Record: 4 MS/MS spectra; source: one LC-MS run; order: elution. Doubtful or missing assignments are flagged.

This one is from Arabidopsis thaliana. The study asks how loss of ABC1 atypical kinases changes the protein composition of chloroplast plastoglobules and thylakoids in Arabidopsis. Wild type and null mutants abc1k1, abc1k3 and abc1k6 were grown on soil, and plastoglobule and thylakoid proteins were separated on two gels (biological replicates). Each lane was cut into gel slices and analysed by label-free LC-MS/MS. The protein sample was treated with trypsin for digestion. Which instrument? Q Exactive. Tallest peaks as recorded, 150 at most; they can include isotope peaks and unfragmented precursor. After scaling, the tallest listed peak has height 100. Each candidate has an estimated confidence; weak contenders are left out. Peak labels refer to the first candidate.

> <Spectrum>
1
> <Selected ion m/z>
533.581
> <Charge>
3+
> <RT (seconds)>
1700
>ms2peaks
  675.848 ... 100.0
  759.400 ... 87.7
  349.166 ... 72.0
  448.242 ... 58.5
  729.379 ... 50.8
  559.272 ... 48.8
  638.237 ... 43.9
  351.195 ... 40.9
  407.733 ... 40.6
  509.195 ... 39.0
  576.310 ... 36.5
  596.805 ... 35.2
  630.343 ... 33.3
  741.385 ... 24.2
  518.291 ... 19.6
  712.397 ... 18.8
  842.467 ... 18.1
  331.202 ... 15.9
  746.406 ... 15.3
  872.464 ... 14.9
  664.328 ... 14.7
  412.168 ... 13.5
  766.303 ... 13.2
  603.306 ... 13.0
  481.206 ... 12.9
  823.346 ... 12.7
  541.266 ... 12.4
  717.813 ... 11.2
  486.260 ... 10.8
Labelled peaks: y4 448.242 | b6 509.195 | y5-NH3 559.272 | b7 638.237 | b8 766.303
Peptide matches:
1) GAAADVEQGTVQVSDK plus an aluminium ion in place of three protons (+23.958 Da), site not determined | 40%
2) something else | 60%
Neutral mass: 1597.721 Da

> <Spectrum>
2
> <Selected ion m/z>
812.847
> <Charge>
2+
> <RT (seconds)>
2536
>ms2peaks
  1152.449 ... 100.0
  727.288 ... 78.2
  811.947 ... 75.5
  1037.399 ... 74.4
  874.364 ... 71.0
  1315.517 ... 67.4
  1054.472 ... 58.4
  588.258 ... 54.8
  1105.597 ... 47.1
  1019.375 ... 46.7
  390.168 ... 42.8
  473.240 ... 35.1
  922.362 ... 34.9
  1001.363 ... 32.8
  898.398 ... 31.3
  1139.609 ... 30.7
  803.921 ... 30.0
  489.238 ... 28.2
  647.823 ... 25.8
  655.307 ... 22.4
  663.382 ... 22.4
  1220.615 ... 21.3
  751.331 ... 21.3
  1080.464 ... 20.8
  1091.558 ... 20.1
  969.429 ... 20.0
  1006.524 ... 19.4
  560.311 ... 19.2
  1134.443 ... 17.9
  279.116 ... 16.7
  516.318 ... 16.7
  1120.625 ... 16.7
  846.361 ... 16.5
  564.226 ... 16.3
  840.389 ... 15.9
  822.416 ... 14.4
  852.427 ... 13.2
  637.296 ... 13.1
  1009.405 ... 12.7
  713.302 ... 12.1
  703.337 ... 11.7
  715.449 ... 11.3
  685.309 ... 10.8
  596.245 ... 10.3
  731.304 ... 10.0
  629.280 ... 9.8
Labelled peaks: b3 390.168 | y3 473.240 | b4 489.238 | int(PEVVD[Cation:Al]) 564.226 | y4 588.258 | b6 727.288 | y11++ 731.304 | y5 751.331 | a7 846.361 | b7 874.364 | y6 898.398 | y7-H2O 1019.375 | b8 1037.399 | b9-H2O 1134.443 | b9 1152.449 | b10 1315.517
Peptide matches:
1) YPEVVDFYDYYK and an aluminium ion in place of three protons (+23.958 Da), position not fixed by the fragments | 90%
Neutral mass: 1623.679 Da

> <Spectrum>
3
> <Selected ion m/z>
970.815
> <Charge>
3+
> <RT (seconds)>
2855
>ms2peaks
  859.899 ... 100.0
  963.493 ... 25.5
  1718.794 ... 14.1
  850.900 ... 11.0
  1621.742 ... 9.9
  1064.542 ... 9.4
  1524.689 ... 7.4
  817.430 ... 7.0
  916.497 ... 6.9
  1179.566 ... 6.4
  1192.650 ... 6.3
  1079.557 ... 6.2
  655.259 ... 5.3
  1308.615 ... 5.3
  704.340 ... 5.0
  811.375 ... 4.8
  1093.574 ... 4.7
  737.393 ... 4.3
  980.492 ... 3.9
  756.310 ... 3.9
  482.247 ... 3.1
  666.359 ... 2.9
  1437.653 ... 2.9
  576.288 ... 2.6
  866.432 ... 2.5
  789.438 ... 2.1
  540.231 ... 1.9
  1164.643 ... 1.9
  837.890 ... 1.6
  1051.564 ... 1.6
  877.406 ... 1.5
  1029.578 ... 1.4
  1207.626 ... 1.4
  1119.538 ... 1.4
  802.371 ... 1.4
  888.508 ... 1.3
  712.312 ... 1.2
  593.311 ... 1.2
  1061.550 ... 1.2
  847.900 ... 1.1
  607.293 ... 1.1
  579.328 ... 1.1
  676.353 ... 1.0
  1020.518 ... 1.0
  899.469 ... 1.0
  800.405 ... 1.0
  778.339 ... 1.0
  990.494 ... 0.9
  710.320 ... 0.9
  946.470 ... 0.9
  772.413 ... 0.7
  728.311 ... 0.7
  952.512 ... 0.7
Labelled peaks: y9++ 482.247 | int(PPSEE) 540.231 | int(PLFW[Dioxidation]) 576.288 | y5 579.328 | int(LFW[Dioxidation]Q) 607.293 | int(PPSEED) 655.259 | y6 666.359 | int(PLFW[Dioxidation]Q) 704.340 | y13-H2O++ 710.320 | y7 737.393 | y15-H2O++ 802.371 | y15++ 811.375 | int(PLFW[Dioxidation]QL) 817.430 | y16-H2O++ 850.900 | y16++ 859.899 | y8 866.432 | y9-NH3 946.470 | y9 963.493 | b7 980.492 | y10 1064.542 | b8 1093.574 | a9 1164.643 | y11 1179.566 | b9 1192.650 | y12 1308.615 | y13 1437.653 | y14 1524.689 | y15 1621.742 | y16 1718.794
Peptide matches:
1) YLPLFW[Dioxidation]QLVPPSEEDTPEASAAYVR | 80%
2) something else | 20%
Neutral mass: 2909.423 Da

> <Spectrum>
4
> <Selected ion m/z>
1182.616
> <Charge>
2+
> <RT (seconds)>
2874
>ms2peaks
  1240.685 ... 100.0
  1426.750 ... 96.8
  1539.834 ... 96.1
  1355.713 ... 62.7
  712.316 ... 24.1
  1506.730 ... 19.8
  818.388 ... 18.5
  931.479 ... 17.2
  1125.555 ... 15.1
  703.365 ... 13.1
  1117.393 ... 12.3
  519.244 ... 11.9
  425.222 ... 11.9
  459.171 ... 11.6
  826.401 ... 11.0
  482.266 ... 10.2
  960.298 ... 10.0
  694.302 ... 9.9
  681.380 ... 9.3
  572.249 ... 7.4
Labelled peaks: int(LDDD) 459.171 | b5 482.266 | y4 519.244 | b7-H2O 694.302 | y6 703.365 | b7 712.316 | y7 818.388 | y8 931.479 | y11 1240.685 | y12 1355.713 | y13 1426.750 | y14 1539.834
Peptide matches:
1) GPVLDDDILADPLVIDAIENEK | 45%
2) GPVLDDDIIADPLVIDAIENEK | 45%
The I/L forms fit the peaks equally well.
Neutral mass: 2363.217 Da